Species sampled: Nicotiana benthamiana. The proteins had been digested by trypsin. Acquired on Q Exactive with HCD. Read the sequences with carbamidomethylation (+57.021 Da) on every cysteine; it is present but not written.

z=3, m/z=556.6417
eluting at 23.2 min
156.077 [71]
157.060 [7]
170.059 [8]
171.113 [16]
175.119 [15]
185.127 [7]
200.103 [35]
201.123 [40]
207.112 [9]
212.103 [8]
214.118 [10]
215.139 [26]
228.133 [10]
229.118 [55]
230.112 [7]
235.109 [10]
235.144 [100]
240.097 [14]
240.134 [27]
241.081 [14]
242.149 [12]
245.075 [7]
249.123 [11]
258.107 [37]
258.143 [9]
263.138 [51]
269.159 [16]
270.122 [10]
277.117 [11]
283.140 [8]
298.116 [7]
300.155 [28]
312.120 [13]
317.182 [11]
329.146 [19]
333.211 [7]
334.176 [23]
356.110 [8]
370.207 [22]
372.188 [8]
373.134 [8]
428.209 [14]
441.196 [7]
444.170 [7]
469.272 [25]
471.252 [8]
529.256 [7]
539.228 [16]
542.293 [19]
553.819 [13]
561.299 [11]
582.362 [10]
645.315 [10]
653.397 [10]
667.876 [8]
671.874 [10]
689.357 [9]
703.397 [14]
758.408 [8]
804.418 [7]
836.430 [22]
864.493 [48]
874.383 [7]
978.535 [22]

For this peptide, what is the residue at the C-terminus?
Histidine, H.

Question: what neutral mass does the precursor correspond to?
It comes to 1666.903 Da, via (m/z − 1.00728) × 3.

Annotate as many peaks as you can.
156.077 [y1], 235.144 [y4++], 263.138 [b2], 269.159 [y2], 283.140 [internal-PNA], 300.155 [internal-AVE], 334.176 [b3], 370.207 [y3], 372.188 [internal-EKN], 469.272 [y4], 553.819 [y10++], 582.362 [y5], 653.397 [y6], 667.876 [y12++], 703.397 [y13++], 804.418 [b7], 864.493 [y8], 978.535 [y9]

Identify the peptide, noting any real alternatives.
VYAVEKNPNAIVTLH
Est. probability: 99%
Close rivals: none found

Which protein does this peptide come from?
Protein arginine N-methyltransferase (LOC104235380, A0A1U7X981, Nicotiana sylvestris), residues 408 to 422 (shared; other genes: 2).

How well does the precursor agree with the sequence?
That is an error of -0.6 ppm, since the calculated m/z is 556.6420.